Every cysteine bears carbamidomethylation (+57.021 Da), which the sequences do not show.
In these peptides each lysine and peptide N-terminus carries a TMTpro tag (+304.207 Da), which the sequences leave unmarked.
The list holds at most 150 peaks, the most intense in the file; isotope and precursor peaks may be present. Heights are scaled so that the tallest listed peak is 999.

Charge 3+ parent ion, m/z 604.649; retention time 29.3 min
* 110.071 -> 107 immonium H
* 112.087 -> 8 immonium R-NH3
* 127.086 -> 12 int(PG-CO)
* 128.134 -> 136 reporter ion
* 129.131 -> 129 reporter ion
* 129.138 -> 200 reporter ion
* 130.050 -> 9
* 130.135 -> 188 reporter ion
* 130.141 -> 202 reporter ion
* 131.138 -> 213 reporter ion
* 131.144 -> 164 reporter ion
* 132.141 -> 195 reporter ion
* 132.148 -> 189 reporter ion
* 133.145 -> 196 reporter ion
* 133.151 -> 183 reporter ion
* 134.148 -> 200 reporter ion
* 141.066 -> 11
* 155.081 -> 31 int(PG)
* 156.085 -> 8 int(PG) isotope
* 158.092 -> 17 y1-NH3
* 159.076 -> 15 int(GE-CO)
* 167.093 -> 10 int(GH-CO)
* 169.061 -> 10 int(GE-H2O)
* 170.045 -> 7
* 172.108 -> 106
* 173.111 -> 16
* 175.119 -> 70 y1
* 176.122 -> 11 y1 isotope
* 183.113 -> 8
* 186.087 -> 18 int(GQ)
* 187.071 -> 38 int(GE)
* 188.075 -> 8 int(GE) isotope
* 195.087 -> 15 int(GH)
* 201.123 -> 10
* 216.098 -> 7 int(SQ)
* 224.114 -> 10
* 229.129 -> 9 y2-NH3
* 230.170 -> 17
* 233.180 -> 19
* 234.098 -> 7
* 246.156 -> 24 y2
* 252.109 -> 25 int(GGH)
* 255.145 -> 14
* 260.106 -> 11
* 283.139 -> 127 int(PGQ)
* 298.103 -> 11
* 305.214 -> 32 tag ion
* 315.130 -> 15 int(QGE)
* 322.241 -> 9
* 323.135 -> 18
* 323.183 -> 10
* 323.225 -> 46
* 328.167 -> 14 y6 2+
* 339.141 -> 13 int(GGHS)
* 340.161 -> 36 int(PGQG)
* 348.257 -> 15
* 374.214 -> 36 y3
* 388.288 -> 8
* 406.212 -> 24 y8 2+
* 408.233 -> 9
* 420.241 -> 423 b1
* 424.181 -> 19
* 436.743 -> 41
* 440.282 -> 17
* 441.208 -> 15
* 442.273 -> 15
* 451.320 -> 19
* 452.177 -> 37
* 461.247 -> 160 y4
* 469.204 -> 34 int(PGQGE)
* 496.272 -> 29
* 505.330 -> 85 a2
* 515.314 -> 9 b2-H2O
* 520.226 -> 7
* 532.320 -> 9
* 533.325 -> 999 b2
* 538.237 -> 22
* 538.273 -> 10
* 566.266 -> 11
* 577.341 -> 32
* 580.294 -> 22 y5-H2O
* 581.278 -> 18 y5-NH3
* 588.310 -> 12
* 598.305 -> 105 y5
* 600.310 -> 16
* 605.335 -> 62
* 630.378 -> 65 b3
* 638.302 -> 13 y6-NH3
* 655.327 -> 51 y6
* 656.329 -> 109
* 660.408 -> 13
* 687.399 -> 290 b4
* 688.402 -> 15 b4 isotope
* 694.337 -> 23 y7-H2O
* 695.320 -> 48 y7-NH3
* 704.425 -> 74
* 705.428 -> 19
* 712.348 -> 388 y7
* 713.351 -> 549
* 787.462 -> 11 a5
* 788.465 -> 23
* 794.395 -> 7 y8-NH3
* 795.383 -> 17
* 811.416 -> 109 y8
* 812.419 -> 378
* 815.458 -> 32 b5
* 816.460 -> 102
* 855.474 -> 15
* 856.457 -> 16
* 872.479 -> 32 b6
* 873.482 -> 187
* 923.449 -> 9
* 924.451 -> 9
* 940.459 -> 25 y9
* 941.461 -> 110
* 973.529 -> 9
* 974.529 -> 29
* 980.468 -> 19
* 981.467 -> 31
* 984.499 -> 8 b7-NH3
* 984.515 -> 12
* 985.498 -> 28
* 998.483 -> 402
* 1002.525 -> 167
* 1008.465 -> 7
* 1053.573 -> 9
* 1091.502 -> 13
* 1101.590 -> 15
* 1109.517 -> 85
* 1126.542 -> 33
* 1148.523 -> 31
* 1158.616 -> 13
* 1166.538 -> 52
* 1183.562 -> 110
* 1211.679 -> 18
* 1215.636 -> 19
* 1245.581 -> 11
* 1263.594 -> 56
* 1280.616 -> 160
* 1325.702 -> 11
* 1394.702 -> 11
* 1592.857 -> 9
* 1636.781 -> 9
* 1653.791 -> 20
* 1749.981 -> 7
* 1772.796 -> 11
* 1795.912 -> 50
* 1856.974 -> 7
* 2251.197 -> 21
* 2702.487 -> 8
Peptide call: DLPGQGEVGGHSQAR, probability 0.99
PTMs: only the fixed ones; Monoisotopic mass: 1810.9247 Da; Bonds covered: 14 of 14; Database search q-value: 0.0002; Protein: Tankyrase 1 binding protein 1 (Tnks1bp1, D3ZF26); Species: Rattus norvegicus; Measured neutral mass: 1810.925 Da; Order not fixed by the main ion series: none

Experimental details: The specimen is from Rattus norvegicus. Experimental condition: material: hippocampus; time: aged (70 weeks old at start); tmt mix: ethanol gavage and water gavage rats; fraction: 14. Protease used: trypsin. Instrument of acquisition: Q Exactive HF.